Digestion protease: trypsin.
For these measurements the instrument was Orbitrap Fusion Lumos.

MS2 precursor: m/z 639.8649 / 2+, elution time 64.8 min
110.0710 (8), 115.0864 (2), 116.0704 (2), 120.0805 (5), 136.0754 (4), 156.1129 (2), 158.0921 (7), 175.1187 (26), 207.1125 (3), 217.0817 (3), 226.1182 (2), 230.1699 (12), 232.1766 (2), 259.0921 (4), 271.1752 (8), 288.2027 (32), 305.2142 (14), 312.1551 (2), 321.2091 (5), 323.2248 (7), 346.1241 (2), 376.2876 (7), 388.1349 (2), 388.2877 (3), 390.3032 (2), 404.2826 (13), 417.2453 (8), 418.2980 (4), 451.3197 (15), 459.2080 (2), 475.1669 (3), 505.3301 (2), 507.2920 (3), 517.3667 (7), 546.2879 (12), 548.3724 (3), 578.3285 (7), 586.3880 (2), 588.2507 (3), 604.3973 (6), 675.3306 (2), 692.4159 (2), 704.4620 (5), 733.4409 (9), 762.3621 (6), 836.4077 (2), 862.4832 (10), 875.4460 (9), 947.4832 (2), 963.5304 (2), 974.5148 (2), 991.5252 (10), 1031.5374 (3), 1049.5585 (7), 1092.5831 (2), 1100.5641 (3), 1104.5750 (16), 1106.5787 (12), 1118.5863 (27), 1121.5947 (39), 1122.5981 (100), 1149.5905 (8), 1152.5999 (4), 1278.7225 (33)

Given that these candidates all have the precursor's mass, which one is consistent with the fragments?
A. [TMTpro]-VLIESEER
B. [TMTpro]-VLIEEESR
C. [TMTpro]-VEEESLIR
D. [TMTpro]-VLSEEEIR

Candidate D: [TMTpro]-VLSEEEIR.

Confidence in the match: 99%
Peak assignments: 1278.7225 (p), 288.2027 (y2), 175.1187 (y1), 305.2142 (tag ion), 404.2826 (b1), 546.2879 (y4), 862.4832 (b5), 991.5252 (b6), 875.4460 (y7), 733.4409 (b4), 417.2453 (y3), 271.1752 (y2-NH3), 517.3667 (b2), 158.0921 (y1-NH3), 376.2876 (a1), 604.3973 (b3), 762.3621 (y6), 475.1669 (int(SEEE)), 963.5304 (a6), 388.1349 (int(EEE)), 346.1241 (int(SEE)), 675.3306 (y5), 459.2080 (int(LSEE)), 586.3880 (b3-H2O)